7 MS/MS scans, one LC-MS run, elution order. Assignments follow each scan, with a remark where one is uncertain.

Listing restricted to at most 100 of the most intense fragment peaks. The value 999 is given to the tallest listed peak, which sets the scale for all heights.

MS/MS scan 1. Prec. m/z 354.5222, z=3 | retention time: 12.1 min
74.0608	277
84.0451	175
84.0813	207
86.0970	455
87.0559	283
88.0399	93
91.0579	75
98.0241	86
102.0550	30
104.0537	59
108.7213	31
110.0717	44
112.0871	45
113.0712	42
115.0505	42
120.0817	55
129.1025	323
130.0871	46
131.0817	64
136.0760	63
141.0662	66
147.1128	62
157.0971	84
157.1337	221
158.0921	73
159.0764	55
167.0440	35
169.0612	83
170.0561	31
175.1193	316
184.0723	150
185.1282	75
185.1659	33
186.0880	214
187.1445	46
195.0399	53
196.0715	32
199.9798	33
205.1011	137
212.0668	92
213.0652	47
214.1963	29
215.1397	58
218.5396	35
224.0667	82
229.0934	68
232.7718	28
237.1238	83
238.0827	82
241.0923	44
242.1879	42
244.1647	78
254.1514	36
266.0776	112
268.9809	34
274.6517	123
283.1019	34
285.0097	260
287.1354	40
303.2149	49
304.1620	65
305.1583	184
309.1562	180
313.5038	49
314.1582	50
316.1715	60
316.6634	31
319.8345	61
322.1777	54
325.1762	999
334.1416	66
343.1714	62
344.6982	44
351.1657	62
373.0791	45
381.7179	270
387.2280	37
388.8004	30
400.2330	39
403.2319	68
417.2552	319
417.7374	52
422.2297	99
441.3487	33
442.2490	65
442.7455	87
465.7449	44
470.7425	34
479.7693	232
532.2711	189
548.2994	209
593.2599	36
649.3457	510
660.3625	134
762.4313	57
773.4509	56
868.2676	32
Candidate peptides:
1. NNAITMNKR | 0.99
Formula: C42H76N16O14S
Calculated mass: 1060.5448 Da
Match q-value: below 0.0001
Precursor neutral mass: 1060.545 Da
Ion assignments:
  325.1762 y5++
  649.3457 y5+
  86.0970 immonium L/I
  417.2552 y3+
  175.1193 y1+
  87.0559 a1+
  74.0608 immonium T
  381.7179 y6++
  548.2994 y4+
  84.0813 immonium K-NH3
  274.6517 y4++
  212.0668 b2-NH3+
  158.0921 y1-NH3+
  229.0934 b2+
  316.1715 y5-H2O++
  104.0537 immonium M
  762.4313 y6+
  303.2149 y2+
  112.0871 immonium R-NH3
  465.7449 y8-NH3++
  400.2330 y3-NH3+
  283.1019 b3-NH3+
  316.6634 y5-NH3++

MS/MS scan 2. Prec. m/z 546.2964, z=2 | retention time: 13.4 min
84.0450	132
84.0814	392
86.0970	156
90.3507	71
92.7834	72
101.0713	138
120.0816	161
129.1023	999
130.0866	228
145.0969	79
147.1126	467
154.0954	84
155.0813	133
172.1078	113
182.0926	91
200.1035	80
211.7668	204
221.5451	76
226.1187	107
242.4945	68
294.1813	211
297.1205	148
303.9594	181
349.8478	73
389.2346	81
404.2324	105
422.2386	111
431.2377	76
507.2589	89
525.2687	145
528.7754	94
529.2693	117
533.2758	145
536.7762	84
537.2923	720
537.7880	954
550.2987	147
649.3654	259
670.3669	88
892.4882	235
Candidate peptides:
1. QADKVQQFK | 0.99
Formula: C48H78N14O15
Calculated mass: 1090.5771 Da
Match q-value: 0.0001
Precursor neutral mass: 1090.578 Da
Ion assignments:
  129.1023 y1-H2O+
  537.7880 p-NH3++
  537.2923 p-H2O++
  147.1126 y1+
  84.0814 immonium K-NH3
  649.3654 y5+
  892.4882 y7+
  130.0866 y1-NH3+
  294.1813 y2+
  120.0816 immonium F
  297.1205 b3-H2O+
  550.2987 y4+
  525.2687 b5-NH3+
  533.2758 y4-NH3+
  101.0713 a1+
  84.0450 immonium Q-NH3
  172.1078 a2+
  422.2386 y3+
  404.2324 y3-H2O+
  182.0926 b2-H2O+
  389.2346 y6++
  200.1035 b2+

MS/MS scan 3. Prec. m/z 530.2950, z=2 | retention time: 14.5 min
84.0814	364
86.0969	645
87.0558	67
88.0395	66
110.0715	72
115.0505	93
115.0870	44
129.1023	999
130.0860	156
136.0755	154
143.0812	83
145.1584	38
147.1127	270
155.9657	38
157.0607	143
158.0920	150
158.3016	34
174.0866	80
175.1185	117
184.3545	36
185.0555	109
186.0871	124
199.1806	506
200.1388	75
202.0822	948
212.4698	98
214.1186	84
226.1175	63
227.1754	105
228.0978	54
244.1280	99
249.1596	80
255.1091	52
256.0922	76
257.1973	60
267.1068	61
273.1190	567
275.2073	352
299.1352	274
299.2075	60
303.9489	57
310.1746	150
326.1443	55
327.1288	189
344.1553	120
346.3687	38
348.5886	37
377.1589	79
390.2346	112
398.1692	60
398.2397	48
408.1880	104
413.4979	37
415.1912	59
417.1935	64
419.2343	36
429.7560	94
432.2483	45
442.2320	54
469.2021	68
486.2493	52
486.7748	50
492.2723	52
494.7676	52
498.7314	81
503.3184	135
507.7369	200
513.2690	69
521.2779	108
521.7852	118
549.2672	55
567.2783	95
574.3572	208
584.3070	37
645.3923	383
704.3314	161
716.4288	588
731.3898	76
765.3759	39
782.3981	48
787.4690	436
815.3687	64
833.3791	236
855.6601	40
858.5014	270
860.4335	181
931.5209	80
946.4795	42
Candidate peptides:
1. SNAAAAALDKK | 0.99
Formula: C44H78N14O16
Calculated mass: 1058.5720 Da
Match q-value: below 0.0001
Precursor neutral mass: 1058.575 Da
Ion assignments:
  129.1023 y1-H2O+
  202.0822 b2+
  86.0969 immonium L/I
  716.4288 y7+
  273.1190 b3+
  787.4690 y8+
  645.3923 y6+
  84.0814 immonium K-NH3
  275.2073 y2+
  858.5014 y9+
  147.1127 y1+
  574.3572 y5+
  327.1288 b4-NH3+
  130.0860 y1-NH3+
  158.0920 int(NA-CO)
  503.3184 y4+
  186.0871 int(NA)
  344.1553 b4+
  390.2346 y3+
  185.0555 b2-NH3+
  244.1280 int(DK)
  429.7560 y9++
  214.1186 int(AAA)
  143.0812 int(AA)
  174.0866 a2+
  256.0922 b3-NH3+
  469.2021 b6-NH3+
  87.0558 immonium N
  88.0395 immonium D
  398.1692 b5-NH3+
  257.1973 y2-H2O+
  415.1912 b5+
  326.1443 b4-H2O+
  255.1091 b3-H2O+
  486.7748 y10++
  115.0870 int(AA-CO)

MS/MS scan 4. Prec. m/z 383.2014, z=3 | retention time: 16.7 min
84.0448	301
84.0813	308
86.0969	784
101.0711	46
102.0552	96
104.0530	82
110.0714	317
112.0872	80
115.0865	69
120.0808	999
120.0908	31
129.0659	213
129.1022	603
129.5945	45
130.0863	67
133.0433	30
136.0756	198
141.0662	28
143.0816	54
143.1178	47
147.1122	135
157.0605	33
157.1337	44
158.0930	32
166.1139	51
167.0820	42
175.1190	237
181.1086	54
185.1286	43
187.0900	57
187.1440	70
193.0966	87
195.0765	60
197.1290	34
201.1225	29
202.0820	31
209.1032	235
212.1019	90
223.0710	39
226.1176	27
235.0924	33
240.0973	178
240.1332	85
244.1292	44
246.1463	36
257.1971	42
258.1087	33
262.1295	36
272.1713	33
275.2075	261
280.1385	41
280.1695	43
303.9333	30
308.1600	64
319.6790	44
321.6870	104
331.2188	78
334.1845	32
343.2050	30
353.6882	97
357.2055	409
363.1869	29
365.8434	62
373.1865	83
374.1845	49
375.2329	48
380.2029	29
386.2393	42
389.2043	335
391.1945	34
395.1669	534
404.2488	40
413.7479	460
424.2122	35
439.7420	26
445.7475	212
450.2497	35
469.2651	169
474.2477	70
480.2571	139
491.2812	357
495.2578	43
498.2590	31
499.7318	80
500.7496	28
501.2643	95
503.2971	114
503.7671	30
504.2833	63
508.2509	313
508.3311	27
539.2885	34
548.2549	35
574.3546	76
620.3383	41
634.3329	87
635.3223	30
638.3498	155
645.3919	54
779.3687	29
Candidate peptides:
1. EQLAM(ox)VERR | 0.99
Formula: C46H82N16O16S
Calculated mass: 1146.5815 Da
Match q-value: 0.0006
Precursor neutral mass: 1146.582 Da
Ion assignments:
  86.0969 immonium L/I
  413.7479 y7-CH4SO++
  357.2055 y6-CH4SO++
  389.2043 y6++
  84.0448 immonium E-H2O
  175.1190 y1+
  445.7475 y7++
  240.0973 b2-H2O+
  321.6870 y5-CH4SO++
  353.6882 y5++
  102.0552 a1+
  501.2643 y8-NH3++
  104.0530 immonium M
  112.0872 immonium R-NH3
  331.2188 y2+
  166.1139 y2++
  101.0711 immonium Q
  280.1695 y4++
  258.1087 b2+
  158.0930 y1-NH3+
  380.2029 y6-H2O++
Another precursor seems to contribute: HAADIFSEKK [z=3] - y1+ 147.1122, b2+ 209.1032, y2+ 275.2075, b3+ 280.1385, b4+ 395.1669, y3+ 404.2488, y4+ 491.2812, b5+ 508.2509, y5+ 638.3498

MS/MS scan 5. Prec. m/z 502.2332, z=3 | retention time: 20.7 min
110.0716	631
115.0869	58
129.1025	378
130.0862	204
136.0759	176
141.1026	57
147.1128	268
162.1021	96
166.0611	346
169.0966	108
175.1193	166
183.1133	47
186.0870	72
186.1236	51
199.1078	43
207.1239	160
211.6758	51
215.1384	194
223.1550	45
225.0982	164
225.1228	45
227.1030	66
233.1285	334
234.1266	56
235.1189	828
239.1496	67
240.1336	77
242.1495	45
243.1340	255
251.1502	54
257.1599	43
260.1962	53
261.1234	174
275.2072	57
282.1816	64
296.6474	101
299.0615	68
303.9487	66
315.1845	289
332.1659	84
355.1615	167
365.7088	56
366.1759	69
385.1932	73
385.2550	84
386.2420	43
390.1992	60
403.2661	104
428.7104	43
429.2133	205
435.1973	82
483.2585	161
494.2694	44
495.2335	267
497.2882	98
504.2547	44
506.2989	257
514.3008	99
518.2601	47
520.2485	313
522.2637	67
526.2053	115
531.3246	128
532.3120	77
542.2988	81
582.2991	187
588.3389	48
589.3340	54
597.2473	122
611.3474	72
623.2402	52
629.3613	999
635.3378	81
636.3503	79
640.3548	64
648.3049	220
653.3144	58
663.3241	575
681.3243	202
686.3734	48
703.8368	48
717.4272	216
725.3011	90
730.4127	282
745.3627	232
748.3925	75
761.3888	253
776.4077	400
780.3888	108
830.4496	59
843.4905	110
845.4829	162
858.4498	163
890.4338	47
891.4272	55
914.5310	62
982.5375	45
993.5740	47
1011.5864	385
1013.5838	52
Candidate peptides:
1. HIDC(cam)AQVYQNEK | 0.99
Formula: C63H97N19O22S
Calculated mass: 1503.6776 Da
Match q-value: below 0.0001
Precursor neutral mass: 1503.678 Da
Ion assignments:
  110.0716 immonium H
  129.1025 y1-H2O+
  147.1128 y1+
  130.0862 y1-NH3+
  681.3243 y5+
  136.0759 immonium Y
  597.2473 b5+
  526.2053 b4+
  780.3888 y6+
  725.3011 b6+
  366.1759 b3+
  390.1992 y3+
  891.4272 y7-NH3+
  251.1502 b2+
  890.4338 y7-H2O+
  518.2601 y4+
  223.1550 a2+
Another precursor seems to contribute: PHPYPALTPEQKK [z=3] - b2+ 235.1189, y2+ 275.2072, y3+ 403.2661, b4+ 495.2335, y4+ 532.3120, y5+ 629.3613, b6+ 663.3241, y6+ 730.4127, b7+ 776.4077, y7+ 843.4905, y8+ 914.5310, y9+ 1011.5864

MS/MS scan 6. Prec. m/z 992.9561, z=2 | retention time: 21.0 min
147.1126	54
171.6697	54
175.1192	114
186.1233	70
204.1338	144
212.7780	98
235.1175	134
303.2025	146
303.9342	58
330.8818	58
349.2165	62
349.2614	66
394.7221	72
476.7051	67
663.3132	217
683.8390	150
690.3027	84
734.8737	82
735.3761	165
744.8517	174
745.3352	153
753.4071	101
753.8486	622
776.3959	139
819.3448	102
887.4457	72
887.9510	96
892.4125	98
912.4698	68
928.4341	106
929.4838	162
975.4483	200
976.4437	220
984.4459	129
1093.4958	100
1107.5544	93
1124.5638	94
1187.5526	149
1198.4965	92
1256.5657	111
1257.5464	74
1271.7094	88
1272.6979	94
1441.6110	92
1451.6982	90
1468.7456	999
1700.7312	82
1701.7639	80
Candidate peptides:
1. VGKGDSGQYTC(cam)QATNDVGK | 0.90
Formula: C80H129N25O32S
Calculated mass: 1983.8956 Da
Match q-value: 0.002
Precursor neutral mass: 1983.898 Da
Ion assignments:
  976.4437 b10-NH3+
  975.4483 b10-H2O+
  303.2025 y3+
  204.1338 y2+
  984.4459 p-NH3++
  1256.5657 y11+
  1093.4958 y10+
  892.4125 b9+
  1700.7312 y16+
  186.1233 y2-H2O+
  147.1126 y1+

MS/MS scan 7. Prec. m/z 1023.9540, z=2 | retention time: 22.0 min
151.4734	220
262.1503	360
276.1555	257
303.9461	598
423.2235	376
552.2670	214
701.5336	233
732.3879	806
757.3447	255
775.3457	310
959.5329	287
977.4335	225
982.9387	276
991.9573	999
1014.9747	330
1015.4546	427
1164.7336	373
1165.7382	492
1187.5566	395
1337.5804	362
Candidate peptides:
1. SAETEKEMANM(ox)KEEFEK | 0.80
2. SAETEKEM(ox)ANMKEEFEK | 0.10
Localization is not certain.
Precursor neutral mass: 2045.893 Da
Ion assignments (top candidate):
  991.9573 p-CH4SO++
  423.2235 y3+
  775.3457 b7+
  276.1555 y2+
  977.4335 b9+
  552.2670 y4+

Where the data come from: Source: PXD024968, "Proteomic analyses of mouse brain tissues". The sample was sourced from Mus musculus. Digested with trypsin. MS2 spectra: HCD, acquired on Q Exactive HF.